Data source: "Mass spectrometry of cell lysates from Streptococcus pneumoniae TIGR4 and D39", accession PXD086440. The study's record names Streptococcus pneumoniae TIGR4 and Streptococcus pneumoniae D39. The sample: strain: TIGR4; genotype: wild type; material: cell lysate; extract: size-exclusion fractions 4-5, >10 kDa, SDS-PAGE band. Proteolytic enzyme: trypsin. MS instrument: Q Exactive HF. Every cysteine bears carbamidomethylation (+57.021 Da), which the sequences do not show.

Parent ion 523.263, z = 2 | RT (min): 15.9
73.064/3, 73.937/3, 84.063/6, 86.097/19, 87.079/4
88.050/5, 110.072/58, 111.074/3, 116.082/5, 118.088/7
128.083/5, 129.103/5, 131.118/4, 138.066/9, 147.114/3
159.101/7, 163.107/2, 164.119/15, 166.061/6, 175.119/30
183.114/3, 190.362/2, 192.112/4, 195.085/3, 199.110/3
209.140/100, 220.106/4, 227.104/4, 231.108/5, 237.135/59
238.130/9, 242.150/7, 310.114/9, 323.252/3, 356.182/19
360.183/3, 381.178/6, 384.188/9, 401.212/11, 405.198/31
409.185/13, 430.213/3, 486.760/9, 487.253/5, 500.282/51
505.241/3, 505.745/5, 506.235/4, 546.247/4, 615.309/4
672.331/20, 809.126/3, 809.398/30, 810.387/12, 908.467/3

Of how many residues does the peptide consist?
Length: 9 residues.

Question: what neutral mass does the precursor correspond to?
That works out to 1044.511 Da: (m/z − 1.00728) × 2.

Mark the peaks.
175.119 → y1 +R
401.212 → y3 +PE
500.282 → y4 +V
615.309 → y5 +D
672.331 → y6 +G
809.398 → y7 +H
405.198 → y7^2+
908.467 → y8 +V
237.135 → b2 +HV
546.247 → b5 +HGD
384.188 → y3-NH3
356.182 → b3-H2O
209.140 → a2
199.110 → internal-PE-CO
227.104 → internal-PE
310.114 → internal-HGD
409.185 → internal-VHGD
110.072 → imm. H
111.074 → imm. H isotope

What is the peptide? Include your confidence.
HVHGDVPER [very strong, 99%]

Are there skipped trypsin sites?
The peptide contains none.